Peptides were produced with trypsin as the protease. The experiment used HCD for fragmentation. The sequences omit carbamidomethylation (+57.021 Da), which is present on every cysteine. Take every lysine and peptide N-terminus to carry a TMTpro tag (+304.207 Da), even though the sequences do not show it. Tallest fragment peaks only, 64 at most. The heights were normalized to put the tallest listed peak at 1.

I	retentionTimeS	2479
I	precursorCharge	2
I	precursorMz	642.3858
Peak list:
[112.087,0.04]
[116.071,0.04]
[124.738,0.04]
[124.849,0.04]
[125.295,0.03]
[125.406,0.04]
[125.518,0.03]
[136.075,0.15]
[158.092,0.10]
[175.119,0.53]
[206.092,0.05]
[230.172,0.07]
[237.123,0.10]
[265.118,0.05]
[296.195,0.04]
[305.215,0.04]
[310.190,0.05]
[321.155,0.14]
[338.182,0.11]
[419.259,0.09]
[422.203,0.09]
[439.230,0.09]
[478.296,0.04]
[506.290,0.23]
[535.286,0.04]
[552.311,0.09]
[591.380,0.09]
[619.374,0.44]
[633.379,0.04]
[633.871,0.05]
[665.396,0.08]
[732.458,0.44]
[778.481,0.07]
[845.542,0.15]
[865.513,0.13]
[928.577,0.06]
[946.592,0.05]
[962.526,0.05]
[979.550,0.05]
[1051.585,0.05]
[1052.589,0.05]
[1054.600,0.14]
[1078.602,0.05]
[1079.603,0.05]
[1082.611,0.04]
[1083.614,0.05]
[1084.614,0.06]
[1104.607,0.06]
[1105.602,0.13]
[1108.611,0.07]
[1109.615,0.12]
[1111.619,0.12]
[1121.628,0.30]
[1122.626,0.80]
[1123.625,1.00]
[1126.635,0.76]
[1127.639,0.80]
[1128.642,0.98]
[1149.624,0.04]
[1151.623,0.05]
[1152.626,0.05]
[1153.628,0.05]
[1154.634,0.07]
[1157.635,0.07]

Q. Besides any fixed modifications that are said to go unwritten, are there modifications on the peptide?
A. No, there is none to report.

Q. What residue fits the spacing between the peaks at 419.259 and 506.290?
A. Subtraction gives 87.031, which matches the residue mass of serine (S) (87.032).

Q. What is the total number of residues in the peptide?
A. Its length is 8 residues.

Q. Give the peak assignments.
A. 175.119 y1 +R, 338.182 y2 +Y, 439.230 y3 +T, 552.311 y4 +L, 665.396 y5 +I, 778.481 y6 +I, 865.513 y7 +S, 419.259 b1 +N, 506.290 b2 +S, 619.374 b3 +I, 732.458 b4 +I, 845.542 b5 +L, 946.592 b6 +T, 158.092 y1-17, 321.155 y2-17, 422.203 y3-17, 535.286 y4-17, 928.577 b6-18, 478.296 a2, 591.380 a3, 633.379 precursor-18(2+), 633.871 precursor-17(2+), 112.087 immonium R-17, 136.075 immonium Y, 305.215 cleaved tag

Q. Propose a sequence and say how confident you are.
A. NSIILTYR - very strong, 99%

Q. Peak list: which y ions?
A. y1, y2, y3, y4, y5, y6 and y7.

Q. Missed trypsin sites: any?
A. None present.

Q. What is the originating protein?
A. Cleavage and polyadenylation specificity factor subunit 2 (CPSF2, Q9P2I0), residues 351 to 358.

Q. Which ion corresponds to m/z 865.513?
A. The signal at m/z 865.513 is annotated y7: the last 7 residues (SIILTYR), charge 1+.